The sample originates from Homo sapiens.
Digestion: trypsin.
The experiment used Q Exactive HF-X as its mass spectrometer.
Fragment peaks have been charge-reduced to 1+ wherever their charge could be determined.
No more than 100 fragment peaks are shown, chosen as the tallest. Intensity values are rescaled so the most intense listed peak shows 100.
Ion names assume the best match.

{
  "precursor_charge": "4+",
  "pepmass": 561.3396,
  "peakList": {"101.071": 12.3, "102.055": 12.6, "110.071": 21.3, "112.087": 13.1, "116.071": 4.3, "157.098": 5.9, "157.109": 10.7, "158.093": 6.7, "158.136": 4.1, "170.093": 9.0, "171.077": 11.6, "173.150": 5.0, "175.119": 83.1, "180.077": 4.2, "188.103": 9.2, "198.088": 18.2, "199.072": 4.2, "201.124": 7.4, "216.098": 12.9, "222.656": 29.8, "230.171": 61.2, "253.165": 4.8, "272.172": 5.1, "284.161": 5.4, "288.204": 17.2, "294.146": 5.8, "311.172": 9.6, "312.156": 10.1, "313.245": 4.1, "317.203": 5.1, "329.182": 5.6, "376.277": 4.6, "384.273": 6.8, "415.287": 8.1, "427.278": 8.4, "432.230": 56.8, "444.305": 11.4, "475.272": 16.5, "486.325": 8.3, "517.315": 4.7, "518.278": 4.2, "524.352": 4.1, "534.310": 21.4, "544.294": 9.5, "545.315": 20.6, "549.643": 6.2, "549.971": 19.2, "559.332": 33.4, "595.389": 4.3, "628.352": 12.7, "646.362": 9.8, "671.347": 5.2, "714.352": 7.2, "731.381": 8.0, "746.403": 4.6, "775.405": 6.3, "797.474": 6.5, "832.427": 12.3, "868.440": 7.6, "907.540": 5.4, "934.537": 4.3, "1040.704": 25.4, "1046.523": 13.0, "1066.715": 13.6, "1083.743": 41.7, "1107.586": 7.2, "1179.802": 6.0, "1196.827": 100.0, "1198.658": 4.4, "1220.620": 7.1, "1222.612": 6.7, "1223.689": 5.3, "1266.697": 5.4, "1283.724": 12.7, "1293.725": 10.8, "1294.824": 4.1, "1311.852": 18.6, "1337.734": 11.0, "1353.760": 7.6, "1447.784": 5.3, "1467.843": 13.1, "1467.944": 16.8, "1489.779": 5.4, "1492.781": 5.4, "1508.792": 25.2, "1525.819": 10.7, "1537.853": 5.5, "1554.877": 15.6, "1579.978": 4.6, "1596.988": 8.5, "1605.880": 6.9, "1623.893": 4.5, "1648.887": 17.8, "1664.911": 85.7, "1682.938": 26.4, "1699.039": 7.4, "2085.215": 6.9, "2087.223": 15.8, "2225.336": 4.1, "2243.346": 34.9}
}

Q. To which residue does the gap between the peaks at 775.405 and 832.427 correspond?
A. Gap 57.022: glycine (G), residue mass 57.021.

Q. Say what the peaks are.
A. imm. E 102.055, imm. R-NH3 112.087, y1-H2O+ 157.109, y1-NH3+ 158.093, y1+ 175.119, intact tag 230.171, y2+ 272.172, b1+ 317.203, b2+ 432.230, a3+ 517.315, b3+ 545.315, b4-H2O+ 628.352, b4+ 646.362, b5+ 775.405, b6+ 832.427, b8+ 1046.523, y5-NH3+ 1066.715, y5+ 1083.743, y6-NH3+ 1179.802, y6+ 1196.827, y7-NH3+ 1294.824, y7+ 1311.852, y9+ 1467.944, y10+ 1596.988

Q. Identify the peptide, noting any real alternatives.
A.
- [TMT6plex]-SDITEGVDIPK[TMT6plex]K[TMT6plex]PR (confidence 99%)

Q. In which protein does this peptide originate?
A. Integrator complex subunit 12 (INTS12, Q96CB8), residues 106 to 119.